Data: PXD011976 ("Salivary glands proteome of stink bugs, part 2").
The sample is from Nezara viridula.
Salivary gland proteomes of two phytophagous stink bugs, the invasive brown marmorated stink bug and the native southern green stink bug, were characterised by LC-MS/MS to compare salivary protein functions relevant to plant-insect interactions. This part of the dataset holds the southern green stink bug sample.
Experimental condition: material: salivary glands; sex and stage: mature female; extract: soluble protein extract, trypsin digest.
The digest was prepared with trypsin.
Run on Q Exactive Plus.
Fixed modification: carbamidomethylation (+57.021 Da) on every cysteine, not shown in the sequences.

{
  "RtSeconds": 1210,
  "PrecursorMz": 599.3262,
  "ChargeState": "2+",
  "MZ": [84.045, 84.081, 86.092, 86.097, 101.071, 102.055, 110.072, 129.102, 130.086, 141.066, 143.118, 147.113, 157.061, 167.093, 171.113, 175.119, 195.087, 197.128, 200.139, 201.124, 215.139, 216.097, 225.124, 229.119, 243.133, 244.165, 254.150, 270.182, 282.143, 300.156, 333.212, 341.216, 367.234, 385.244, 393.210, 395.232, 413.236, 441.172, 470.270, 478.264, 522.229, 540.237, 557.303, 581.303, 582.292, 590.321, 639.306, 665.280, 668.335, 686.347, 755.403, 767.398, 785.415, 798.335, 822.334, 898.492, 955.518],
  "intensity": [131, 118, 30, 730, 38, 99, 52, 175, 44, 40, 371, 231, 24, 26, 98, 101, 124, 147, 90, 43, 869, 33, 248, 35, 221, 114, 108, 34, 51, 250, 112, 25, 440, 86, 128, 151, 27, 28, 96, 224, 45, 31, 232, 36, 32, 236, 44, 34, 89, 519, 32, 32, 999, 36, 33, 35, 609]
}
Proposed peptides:
1. ELGIVESHSVK (0.99)
Calculated mass: 1196.6401 Da | Precursor error: -1.9 ppm | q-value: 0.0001 | From protein: T-complex protein 1 subunit beta (NEZAVI_LOCUS15878, A0A9P0HVV9) | Residues: 489-499 | Precursor neutral mass: 1196.638 Da
Peak assignments:
y1 +K 147.113
y3 +SV 333.212
y4 +H 470.270
y5 +S 557.303
y6 +E 686.347
y7 +V 785.415
y7^2 393.210
y8 +I 898.492
y9 +G 955.518
y9^2 478.264
b2 +EL 243.133
b3 +G 300.156
b4 +I 413.236
y1-18 129.102
y1-17 130.086
y6-18 668.335
y7-18 767.398
b2-18 225.124
b3-18 282.143
b4-18 395.232
a1 102.055
a2 215.139
a4 385.244
prec-18^2 590.321
LG-28 internal 143.118
LG internal 171.113
VE-28 internal 201.124
VE internal 229.119
GIV internal 270.182
ESHS internal 441.172
immonium E-18 84.045
immonium K-17 84.081
immonium L/I 86.097
immonium H 110.072